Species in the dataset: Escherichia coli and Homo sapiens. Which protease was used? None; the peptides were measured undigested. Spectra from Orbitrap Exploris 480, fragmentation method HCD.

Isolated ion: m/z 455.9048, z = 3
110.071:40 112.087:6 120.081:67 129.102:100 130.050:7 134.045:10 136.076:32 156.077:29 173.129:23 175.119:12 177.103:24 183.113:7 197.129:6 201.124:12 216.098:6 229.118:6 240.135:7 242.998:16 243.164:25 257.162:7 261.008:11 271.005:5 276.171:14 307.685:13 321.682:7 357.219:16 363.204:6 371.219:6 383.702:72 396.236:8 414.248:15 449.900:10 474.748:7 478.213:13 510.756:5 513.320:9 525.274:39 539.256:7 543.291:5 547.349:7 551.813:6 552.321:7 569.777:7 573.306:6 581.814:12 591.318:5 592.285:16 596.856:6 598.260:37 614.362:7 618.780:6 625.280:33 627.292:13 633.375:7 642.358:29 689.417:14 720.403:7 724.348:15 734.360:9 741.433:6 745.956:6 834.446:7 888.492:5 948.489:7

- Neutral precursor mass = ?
  That works out to 1364.693 Da: (m/z − 1.00728) × 3.

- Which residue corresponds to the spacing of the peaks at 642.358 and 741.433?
  The difference is 99.075, which corresponds to valine (V), residue mass 99.068.

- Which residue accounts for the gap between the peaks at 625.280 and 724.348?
  The gap is 99.068, which matches valine (V), residue mass 99.068.

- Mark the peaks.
  134.045 y1, 478.213 y4, 625.280 y5, 724.348 y6, 414.248 b3, 513.320 b4, 257.162 b4^2, 642.358 b5, 321.682 b5^2, 741.433 b6, 371.219 b6^2, 888.492 b7, 552.321 b9^2, 396.236 b3-H2O, 614.362 a5, 449.900 parent-H2O^3, 363.204 internal FKS, 112.087 Imm-R-NH3, 120.081 Imm-F

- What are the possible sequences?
  1. RKEVEVFKSED, 99%

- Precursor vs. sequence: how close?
  Calculated m/z: 455.9051; error: -0.7 ppm.

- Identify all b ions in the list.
  b3, b4, b5, b6, b7 and b9.

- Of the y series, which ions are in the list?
  y1, y4, y5 and y6.